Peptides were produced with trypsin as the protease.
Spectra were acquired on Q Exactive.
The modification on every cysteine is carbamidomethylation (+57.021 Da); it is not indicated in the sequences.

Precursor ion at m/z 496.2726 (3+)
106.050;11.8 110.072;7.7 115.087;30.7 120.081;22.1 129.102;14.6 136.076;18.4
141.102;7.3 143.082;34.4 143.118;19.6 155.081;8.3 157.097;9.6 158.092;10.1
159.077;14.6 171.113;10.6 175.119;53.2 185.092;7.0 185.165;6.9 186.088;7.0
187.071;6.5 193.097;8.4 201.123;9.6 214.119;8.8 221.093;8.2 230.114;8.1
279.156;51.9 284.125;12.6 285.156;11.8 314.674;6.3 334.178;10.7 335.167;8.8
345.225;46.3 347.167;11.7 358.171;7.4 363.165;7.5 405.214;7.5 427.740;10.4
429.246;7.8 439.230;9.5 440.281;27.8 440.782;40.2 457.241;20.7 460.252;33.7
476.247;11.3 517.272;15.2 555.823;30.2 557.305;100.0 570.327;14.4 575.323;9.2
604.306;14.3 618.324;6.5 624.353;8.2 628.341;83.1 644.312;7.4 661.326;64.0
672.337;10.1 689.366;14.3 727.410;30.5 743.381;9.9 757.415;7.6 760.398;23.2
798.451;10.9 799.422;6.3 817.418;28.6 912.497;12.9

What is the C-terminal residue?
Arginine [R].

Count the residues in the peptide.
Its length is 15 residues.

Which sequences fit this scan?
AAGYLVNAVAPDAVR (confidence 0.99)

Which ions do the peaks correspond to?
175.119 -> y1, 345.225 -> y3, 460.252 -> y4, 557.305 -> y5, 279.156 -> y5^2, 628.341 -> y6, 314.674 -> y6^2, 727.410 -> y7, 798.451 -> y8, 912.497 -> y9, 143.082 -> b2, 363.165 -> b4, 476.247 -> b5, 575.323 -> b6, 689.366 -> b7, 760.398 -> b8, 158.092 -> y1-NH3, 672.337 -> b7-NH3, 115.087 -> a2, 143.118 -> int. AV-CO, 171.113 -> int. AV, 186.088 -> int. NA, 187.071 -> int. DA, 193.097 -> int. GY-CO, 214.119 -> int. VN, 221.093 -> int. GY, 284.125 -> int. APD, 285.156 -> int. VNA, 334.178 -> int. GYL, 405.214 -> int. AGYL, 136.076 -> imm. Y
Probably co-isolated: TGAAGVIVGVGSGLGDR (3+), giving 159.077 -> b2, 230.114 -> b3, 347.167 -> y3, 358.171 -> b5, 457.241 -> b6, 517.272 -> y5, 570.327 -> b7, 604.306 -> y6, 661.326 -> y7, 817.418 -> y9